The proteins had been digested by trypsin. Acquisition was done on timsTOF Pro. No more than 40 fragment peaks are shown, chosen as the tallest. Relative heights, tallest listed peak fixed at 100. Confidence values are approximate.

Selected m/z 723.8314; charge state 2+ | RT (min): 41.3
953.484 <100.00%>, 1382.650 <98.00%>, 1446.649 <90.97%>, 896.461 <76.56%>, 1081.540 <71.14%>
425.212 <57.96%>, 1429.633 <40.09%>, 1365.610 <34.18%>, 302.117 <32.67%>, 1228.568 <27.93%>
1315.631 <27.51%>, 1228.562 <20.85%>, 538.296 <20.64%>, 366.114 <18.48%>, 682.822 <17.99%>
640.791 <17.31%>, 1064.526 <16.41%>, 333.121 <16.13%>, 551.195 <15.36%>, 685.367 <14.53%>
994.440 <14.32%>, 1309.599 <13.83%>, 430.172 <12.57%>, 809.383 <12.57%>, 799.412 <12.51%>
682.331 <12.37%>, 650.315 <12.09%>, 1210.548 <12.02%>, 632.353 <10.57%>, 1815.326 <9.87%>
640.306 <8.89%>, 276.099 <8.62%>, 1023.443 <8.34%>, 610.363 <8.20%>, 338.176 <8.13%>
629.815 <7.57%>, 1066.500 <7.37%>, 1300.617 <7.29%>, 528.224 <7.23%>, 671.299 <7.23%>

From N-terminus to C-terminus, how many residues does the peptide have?
A total of 12 residues.

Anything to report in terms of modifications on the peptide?
Yes, specifically oxidation on M1 and oxidation on M3.

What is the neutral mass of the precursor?
The value is 1445.648 Da, the product of (m/z − 1.00728) and 2.

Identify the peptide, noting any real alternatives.
M[+15.9949]AM[+15.9949]QGPNFISYR [high, 99%]

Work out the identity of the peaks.
338.176 -> y2, 425.212 -> y3, 538.296 -> y4, 685.367 -> y5, 799.412 -> y6, 896.461 -> y7, 953.484 -> y8, 1081.540 -> y9, 1228.568 -> y10, 650.315 -> y11(2+), 366.114 -> b3, 551.195 -> b5, 1064.526 -> y9-17, 1210.548 -> y10-18, 302.117 -> b3-64, 430.172 -> b4-64, 1446.649 -> p, 276.099 -> M[+15.9949]Q internal, 333.121 -> M[+15.9949]QG internal

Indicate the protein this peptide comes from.
Coagulation factor XIII, A1 polypeptide a, tandem duplicate 1 (A0A8C7VKK6, Oncorhynchus mykiss), residues 672 to 683 (shared; other genes: 10).

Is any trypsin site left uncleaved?
None present.